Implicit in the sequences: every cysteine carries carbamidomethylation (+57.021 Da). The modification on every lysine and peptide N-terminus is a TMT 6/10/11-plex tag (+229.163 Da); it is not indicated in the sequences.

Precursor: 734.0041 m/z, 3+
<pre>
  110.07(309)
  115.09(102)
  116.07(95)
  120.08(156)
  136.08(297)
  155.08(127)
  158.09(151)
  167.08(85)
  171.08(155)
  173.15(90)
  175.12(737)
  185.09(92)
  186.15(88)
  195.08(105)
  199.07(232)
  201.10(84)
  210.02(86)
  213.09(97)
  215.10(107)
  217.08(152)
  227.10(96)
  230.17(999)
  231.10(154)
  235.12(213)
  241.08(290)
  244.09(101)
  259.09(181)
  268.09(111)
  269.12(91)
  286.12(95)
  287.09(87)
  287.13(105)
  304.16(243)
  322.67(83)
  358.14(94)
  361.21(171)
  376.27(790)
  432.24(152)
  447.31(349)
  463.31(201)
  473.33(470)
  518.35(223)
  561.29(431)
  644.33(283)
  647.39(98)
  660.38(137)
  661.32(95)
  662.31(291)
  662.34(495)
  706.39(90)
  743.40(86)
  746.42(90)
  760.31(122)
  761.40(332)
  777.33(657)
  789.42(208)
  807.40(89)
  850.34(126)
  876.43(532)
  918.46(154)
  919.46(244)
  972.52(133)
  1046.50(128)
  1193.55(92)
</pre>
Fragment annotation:
ion	m/z
y1-NH3	158.09
y1	175.12
cleaved tag	230.17
internal N(deam)GA	244.09
y2-NH3	287.13
y2	304.16
b1	361.21
b2	432.24
b3	561.29
b4-H2O	644.33
y6	662.31
b4	662.34
b5-H2O	743.40
y7-NH3	760.31
b5	761.40
y7	777.33
b6	876.43
b8-H2O	1046.50
b9	1193.55
What it could be:
1) MAETVDTSEMVN(deam)GATEQ(deam)R (0.98)
Modifications: deamidation on N12 and deamidation on Q17 | Molecular formula: C85[13C]4H147N22[15N]O37S2 | Error: +1.4 ppm | Matched intensity: 45% | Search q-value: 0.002 | Taxon: Homo sapiens | Measured neutral mass: 2198.990 Da

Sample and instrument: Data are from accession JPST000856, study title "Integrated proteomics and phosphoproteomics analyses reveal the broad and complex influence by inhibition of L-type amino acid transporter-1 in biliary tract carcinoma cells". Taxon: Homo sapiens. Recorded for this sample: strain: HuCCT1; material: biliary tract cancer cells; extract: whole proteome. Proteolysis: trypsin. The instrument used was Q Exactive.